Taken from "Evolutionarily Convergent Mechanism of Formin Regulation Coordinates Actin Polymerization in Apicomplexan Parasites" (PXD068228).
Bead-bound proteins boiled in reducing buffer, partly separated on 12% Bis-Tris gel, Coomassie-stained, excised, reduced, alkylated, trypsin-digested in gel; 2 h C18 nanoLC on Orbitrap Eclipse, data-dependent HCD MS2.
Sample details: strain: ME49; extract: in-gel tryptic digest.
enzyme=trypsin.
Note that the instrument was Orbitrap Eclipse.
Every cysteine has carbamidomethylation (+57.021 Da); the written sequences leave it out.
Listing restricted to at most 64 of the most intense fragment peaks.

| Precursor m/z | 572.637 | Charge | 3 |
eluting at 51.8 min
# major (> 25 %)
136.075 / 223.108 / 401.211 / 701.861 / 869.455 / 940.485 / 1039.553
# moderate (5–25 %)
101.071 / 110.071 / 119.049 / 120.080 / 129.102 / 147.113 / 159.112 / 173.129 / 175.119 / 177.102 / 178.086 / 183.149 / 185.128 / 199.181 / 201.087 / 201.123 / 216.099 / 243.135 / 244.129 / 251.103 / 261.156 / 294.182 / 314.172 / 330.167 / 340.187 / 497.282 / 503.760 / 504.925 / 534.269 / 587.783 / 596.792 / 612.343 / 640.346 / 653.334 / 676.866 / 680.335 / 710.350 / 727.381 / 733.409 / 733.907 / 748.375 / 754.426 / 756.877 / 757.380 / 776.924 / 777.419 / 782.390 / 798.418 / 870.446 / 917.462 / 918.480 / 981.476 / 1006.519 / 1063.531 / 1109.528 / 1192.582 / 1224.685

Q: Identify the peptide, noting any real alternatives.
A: YSIEALVADKEHVNK
Estimated confidence: near certain

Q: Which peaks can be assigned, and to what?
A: immonium Y = 136.075, y8 = 940.485, y7 = 869.455, a2 = 223.108, y9 = 1039.553, internal IEA = 314.172, y1-H2O = 129.102, y12++ = 676.866, y2 = 261.156, y4 = 497.282, b2 = 251.103, y1 = 147.113, y14++ 13C = 777.419, y11++ = 612.343, y13++ 13C = 733.907, y13++ = 733.409, internal SIE = 330.167, immonium H = 110.071, y14++ = 776.924, y2-NH3 = 244.129, y6 = 754.426

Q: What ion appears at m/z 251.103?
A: m/z 251.103 represents b2, namely the first 2 residues (YS), charge 1+.

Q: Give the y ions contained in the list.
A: y1, y2, y4, y6, y7, y8, y9, y11, y12, y13 and y14.

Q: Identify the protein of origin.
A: MIF4G domain-containing protein (TGME49_269180, S8GIM9), residues 2561 to 2575.